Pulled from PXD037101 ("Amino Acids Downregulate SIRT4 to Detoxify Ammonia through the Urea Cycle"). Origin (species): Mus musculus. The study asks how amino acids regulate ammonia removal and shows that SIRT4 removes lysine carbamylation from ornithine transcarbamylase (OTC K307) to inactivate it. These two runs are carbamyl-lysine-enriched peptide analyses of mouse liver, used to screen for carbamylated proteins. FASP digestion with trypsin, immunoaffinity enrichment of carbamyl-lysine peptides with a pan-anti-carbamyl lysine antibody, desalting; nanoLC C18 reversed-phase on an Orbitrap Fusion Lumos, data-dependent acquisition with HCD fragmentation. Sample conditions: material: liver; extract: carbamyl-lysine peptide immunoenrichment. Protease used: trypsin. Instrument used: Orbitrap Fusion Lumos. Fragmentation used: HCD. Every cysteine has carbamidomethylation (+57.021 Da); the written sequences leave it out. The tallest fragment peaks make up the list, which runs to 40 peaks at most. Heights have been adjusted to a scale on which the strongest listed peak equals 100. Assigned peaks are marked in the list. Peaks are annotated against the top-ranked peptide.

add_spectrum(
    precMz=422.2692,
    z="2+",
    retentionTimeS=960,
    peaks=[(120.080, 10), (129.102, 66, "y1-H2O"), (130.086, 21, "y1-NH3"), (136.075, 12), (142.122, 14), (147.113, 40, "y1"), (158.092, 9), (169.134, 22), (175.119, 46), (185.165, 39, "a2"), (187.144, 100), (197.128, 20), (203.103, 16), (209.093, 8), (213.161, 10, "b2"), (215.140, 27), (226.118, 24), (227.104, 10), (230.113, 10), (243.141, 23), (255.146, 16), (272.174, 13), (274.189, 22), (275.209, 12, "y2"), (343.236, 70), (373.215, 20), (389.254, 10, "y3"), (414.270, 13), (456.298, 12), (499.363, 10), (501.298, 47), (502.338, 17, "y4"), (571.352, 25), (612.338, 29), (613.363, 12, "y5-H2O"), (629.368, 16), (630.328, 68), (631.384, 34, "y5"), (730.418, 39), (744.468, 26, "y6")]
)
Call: VLELNKK (prob. 99%)
Chemical formula: C38H70N10O11
Organism: Mus musculus
Precursor neutral mass: 842.524 Da